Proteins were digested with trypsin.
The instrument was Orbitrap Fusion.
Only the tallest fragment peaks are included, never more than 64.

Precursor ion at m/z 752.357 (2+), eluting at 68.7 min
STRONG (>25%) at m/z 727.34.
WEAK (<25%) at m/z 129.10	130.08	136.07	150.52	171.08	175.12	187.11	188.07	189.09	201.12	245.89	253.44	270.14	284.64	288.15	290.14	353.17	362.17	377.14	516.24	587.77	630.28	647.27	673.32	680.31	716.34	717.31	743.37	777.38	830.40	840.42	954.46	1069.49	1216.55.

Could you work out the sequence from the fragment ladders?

Since the precursor at m/z 752.357 has charge 2+, its neutral mass is 1502.699 Da.

y fragments, read from the C-terminus, starting with one water and one proton (19.018):
y1 175.12: +156.10 = R
y2 290.14: +115.02 = D
y4 516.24: +226.10 = maybe E + P; order not shown
y5 630.28: +114.04 = N
y6 727.34: +97.06 = P
y7 840.42: +113.08 = L/I
y8 954.46: +114.04 = N
y9 1069.49: +115.03 = D
y10 1216.55: +147.06 = F
Last y -> MH+ (whole peptide): 287.16 = maybe M + R; order not shown

b ladder as read from the N-terminus, with a proton (1.007) as the base:
b2 189.09: +188.08 = maybe S + T; order not shown
b3 288.15: +99.06 = V
b(n) 777.38: +489.23 = residues not identified by this step

Combined: [188.08]VFDNLPN[226.10]DR. These steps give only the mass of each gap. L stands for leucine or isoleucine, which have the same mass.

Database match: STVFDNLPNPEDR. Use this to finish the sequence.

ST accounts for the 188.08 gap (calc. 188.080).
PE accounts for the 226.10 gap (calc. 226.095).
Its calculated mass is 1502.700 Da, and the precursor gives 1502.699.

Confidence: very strong
Peak annotations: b2-H2O = 171.08, y1 = 175.12, b2 = 189.09, internal-TV = 201.12, b3-H2O = 270.14, b3 = 288.15, y2 = 290.14, internal-VFD = 362.17, internal-FDN = 377.14, y4 = 516.24, y5 = 630.28, b6-NH3 = 647.27, y6 = 727.34, b7 = 777.38, y7 = 840.42, y8 = 954.46, y9 = 1069.49, y10 = 1216.55